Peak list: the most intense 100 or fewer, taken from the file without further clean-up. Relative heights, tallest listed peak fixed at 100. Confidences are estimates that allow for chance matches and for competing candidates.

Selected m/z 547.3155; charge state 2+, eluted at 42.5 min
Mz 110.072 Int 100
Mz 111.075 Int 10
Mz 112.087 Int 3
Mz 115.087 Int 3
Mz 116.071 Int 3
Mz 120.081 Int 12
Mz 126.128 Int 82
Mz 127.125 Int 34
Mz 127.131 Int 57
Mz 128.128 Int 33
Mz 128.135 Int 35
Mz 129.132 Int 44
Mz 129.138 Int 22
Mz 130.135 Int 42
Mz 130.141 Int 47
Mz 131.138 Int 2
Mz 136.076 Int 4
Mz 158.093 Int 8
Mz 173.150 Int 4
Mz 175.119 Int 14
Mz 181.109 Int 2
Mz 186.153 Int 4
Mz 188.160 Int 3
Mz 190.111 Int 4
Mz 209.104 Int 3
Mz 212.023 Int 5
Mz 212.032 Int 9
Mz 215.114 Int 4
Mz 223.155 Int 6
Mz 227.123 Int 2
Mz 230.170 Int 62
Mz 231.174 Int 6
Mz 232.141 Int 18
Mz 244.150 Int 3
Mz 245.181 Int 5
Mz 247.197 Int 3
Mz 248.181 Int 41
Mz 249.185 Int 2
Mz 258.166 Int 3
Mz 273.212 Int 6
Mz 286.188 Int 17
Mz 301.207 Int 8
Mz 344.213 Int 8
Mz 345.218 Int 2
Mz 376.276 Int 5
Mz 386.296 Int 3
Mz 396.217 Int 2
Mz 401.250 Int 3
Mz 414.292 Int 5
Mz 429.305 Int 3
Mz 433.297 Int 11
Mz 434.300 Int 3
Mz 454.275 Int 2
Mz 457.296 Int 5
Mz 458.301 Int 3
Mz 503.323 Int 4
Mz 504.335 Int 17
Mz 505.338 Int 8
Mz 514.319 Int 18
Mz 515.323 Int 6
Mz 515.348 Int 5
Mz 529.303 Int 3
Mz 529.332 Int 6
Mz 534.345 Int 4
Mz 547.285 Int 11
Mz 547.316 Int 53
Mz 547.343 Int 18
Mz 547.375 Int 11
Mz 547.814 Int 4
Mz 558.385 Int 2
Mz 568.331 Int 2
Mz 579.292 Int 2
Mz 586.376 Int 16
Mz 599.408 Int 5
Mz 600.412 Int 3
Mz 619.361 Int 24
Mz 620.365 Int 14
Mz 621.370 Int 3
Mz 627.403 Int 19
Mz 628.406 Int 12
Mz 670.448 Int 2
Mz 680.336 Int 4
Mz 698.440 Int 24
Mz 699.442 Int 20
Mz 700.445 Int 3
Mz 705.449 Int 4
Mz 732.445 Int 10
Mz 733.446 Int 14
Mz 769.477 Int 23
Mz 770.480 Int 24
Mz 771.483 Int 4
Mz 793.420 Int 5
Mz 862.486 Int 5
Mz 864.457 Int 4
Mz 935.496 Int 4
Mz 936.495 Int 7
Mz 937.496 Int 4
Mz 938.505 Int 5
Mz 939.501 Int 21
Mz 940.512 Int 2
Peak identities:
y1: 175.119
y2: 232.141
y5: 579.292
y6: 680.336
y7: 793.420
b1: 301.207
b2: 414.292
b4: 586.376
b5: 733.446
b6: 862.486
y1-NH3: 158.093
y2-NH3: 215.114
a1: 273.212
a2: 386.296
a4: 558.385
a5: 705.449
prec²⁺: 547.316
immonium R-NH3: 112.087
immonium F: 120.081
intact tag: 230.170
tag reporter: 126.128
tag reporter: 127.125
tag reporter: 127.131
tag reporter: 128.128
tag reporter: 128.135
tag reporter: 129.132
tag reporter: 129.138
tag reporter: 130.135
tag reporter: 130.141
tag reporter: 131.138
intact tag isotope: 231.174
prec²⁺ isotope: 547.814
Match: [+229.1629]-ALTAFEGR (confident)
Modified residues: a TMT 6/10/11-plex tag on the N-terminus
Formula: C46[13C]4H81N12[15N]O14
Precursor mass error: +3.1 ppm
Matched intensity: 51%
Cleavages seen: 7 of 7
Protein: Mg-protoporphyrin IX chelatase (Synpcc7942_0583, Q31QQ4)
Species: Synechococcus elongatus
Order not shown by the fragments: none
Looks chimeric with: [+229.1629]-NIGIAAHIDAGK[+229.1629] [z=3] - y1 376.276, y2 433.297, b2 457.296, y3 504.335, b3 514.319, y4 619.361, b4 627.403, b5 698.440, y5 732.445, b6 769.477

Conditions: The origin of the sample is Synechococcus elongatus PCC 7942 = FACHB-805. Recorded for this sample: strain: PCC 7942; method: TMT labelling, nanoLC-MS/MS Q Exactive HF-X, HCD DDA; mixed conditions: uninduced, 2 h induced, 4 h induced degron system (3 replicates each). For digestion, trypsin was used.